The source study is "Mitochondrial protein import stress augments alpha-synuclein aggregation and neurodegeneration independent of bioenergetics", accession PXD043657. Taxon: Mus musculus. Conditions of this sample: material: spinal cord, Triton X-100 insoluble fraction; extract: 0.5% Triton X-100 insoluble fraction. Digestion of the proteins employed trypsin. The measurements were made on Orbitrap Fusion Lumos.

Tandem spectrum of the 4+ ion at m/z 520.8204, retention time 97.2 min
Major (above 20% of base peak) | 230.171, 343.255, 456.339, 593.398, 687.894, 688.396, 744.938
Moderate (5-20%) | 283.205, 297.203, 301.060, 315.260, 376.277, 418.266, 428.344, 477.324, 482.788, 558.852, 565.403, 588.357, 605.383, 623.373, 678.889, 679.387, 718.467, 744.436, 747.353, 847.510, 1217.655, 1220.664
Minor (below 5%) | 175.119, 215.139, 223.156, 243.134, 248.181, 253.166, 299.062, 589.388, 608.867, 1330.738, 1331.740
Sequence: [TMT6plex]-LLHIEELRELQTK[TMT6plex] (firm)
Mods: a TMT 6/10/11-plex tag on the N-terminus and a TMT 6/10/11-plex tag on K13
Mass error: +3.2 ppm
Protein: RNA transcription, translation and transport factor protein (RTRAF, Q9CQE8)
Location: 206-218
Neutral mass: 2079.252 Da
Residues whose order the peaks leave open: L7-R8
Ion assignments: 215.139 int(IE-CO) | 230.171 cleaved tag | 243.134 int(IE) | 297.203 b3++ | 315.260 a1 | 343.255 b1 | 376.277 y1 | 418.266 b5++ | 428.344 a2 | 456.339 b2 | 477.324 y2 | 482.788 b6++ | 558.852 y7++ | 565.403 a3 | 588.357 y3-NH3 | 593.398 b3 | 605.383 y3 | 608.867 b8-NH3++ | 623.373 y8++ | 678.889 y9-H2O++ | 679.387 y9-NH3++ | 687.894 y9++ | 688.396 y9++ isotope | 718.467 y4 | 744.436 y10++ | 744.938 y10++ isotope | 847.510 y5